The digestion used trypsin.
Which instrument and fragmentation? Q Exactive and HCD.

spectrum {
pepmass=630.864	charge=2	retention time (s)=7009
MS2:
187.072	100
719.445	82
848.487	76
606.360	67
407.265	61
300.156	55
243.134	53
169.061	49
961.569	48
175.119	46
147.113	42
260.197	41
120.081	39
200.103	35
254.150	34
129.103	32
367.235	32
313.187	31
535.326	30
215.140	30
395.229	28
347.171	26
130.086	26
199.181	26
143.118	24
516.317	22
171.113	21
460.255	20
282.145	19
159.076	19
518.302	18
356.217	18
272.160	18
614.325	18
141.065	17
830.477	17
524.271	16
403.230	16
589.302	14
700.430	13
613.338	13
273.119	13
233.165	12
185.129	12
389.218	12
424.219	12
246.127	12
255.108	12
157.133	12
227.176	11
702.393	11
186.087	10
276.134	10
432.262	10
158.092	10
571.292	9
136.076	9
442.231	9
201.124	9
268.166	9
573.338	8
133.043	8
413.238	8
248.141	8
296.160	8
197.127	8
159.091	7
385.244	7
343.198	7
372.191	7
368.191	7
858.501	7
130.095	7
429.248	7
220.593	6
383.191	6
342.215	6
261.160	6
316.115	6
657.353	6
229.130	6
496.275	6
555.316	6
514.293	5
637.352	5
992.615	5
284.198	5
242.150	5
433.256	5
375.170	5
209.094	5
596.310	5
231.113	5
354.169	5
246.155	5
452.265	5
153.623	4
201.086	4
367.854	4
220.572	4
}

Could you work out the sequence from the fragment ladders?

The 2+ precursor ion, m/z 630.864, has neutral mass 1259.713 Da.

y-ion series, C-terminus onward, starting at 19.018 (water plus a proton):
y1 147.113: +128.095 = K
y2 260.197: +113.084 = L/I
y3 407.265: +147.068 = F
y4 535.326: +128.061 = Q
y5 606.360: +71.034 = A
y6 719.445: +113.085 = L/I
y7 848.487: +129.042 = E
y8 961.569: +113.082 = L/I
Beyond the last y ion, up to the whole peptide (MH+): 299.15 = a gap consistent with L/I + W

With a proton (1.007) as the starting point, the b ladder from the N-terminus reads:
b 187.072: +186.065 = a gap consistent with W, or A + D, or E + G
b 300.156: +113.084 = L/I
b 413.238: +113.082 = L/I

What the steps support is <186.065>LLELAQFLK; they leave the rest open. L stands for leucine or isoleucine, which have the same mass.

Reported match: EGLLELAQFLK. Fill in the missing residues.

Gap 186.065 -> EG (186.064)
Peptide mass: 1259.713 Da (calculated).

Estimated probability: 0.99
Assignments: {"120.081": "Imm-F", "129.103": "y1-H2O", "130.086": "y1-NH3", "143.118": "GL-CO internal", "147.113": "y1", "157.133": "LA-CO internal", "159.076": "a2", "169.061": "b2-H2O", "171.113": "GL internal", "185.129": "LA internal", "187.072": "b2", "199.181": "LL-CO internal", "200.103": "AQ internal", "215.140": "LE-CO internal", "227.176": "LL internal", "233.165": "FL-CO internal", "243.134": "LE internal", "248.141": "QF-CO internal", "260.197": "y2", "261.160": "FL internal", "272.160": "a3", "276.134": "QF internal", "282.145": "b3-H2O", "284.198": "GLL internal", "300.156": "b3", "313.187": "LAQ internal", "347.171": "AQF internal", "356.217": "LLE internal", "385.244": "a4", "389.218": "QFL internal", "395.229": "b4-H2O", "407.265": "y3", "413.238": "b4", "442.231": "ELAQ internal", "460.255": "LAQF internal", "518.302": "y4-NH3", "524.271": "b5-H2O", "535.326": "y4", "606.360": "y5", "637.352": "b6-H2O", "719.445": "y6", "830.477": "y7-H2O", "848.487": "y7", "961.569": "y8"}